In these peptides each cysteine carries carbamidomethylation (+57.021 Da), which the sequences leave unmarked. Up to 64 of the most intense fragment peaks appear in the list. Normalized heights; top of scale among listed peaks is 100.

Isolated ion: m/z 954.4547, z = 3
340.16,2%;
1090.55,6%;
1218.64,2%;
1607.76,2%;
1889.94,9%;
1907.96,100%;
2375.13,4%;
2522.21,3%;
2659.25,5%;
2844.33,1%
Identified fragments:
b3	340.16
y10	1090.55
y11	1218.64
y21	2375.13
y22	2522.21
y23	2659.25
Top candidate: TTHFTTTCQHELADKPGSFELLGDR
Estimated confidence: 60%

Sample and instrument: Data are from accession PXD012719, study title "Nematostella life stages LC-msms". Organism: Nematostella vectensis. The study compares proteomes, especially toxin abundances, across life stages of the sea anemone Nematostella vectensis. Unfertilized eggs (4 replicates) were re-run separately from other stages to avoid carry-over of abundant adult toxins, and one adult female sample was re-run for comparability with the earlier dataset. The proteins were cleaved with trypsin. What were the spectra measured on? Q Exactive. Fragment peaks have been charge-reduced to 1+ wherever their charge could be determined.